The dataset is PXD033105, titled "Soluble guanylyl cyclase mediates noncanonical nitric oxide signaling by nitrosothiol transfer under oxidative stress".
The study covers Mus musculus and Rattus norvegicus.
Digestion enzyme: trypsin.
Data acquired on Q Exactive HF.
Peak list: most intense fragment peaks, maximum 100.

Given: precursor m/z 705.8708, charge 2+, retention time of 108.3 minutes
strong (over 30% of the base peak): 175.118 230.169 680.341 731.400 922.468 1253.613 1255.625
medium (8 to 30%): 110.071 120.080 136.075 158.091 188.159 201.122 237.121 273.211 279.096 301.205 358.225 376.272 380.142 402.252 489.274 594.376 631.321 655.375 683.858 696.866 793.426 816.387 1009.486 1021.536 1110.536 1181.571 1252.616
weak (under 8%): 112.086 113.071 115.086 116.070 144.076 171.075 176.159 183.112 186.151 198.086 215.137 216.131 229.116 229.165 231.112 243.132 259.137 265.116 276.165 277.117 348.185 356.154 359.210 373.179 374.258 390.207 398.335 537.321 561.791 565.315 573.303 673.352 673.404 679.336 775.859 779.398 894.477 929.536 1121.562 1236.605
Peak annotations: {"y1 +R": 175.118, "y2 +T": 276.165, "y3 +N": 390.207, "y4 +V": 489.274, "y6 +IE": 731.400, "y8 +YD": 1009.486, "y9 +T": 1110.536, "b1 +(+229.16)-A": 301.205, "b2 +T": 402.252, "b3 +Y": 565.315, "b4 +D": 680.341, "b5 +I": 793.426, "b6 +E": 922.468, "b7 +V": 1021.536, "y1-NH3": 158.091, "y2-NH3": 259.137, "y3-NH3": 373.179, "a1": 273.211, "a2": 374.258, "a3": 537.321, "a6": 894.477, "precursor-H2O²⁺": 696.866, "internal DI-CO": 201.122, "internal IE-CO": 215.137, "internal DI": 229.116, "internal TY-CO": 237.121, "internal IE": 243.132, "internal TY": 265.116, "internal YD": 279.096, "internal TYD": 380.142, "imm R-NH3": 112.086, "imm Y": 136.075, "cleaved tag": 230.169}
Leading candidate: (+229.16)-ATYDIEVNTR (99%)
Mods: a TMT 6/10/11-plex tag on the N-terminus | Formula: C58[13C]4H100N15[15N]O21 | Monoisotopic mass: 1409.7353 Da | Share of listed intensity explained: 64% | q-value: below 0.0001 | Order taken from the database: none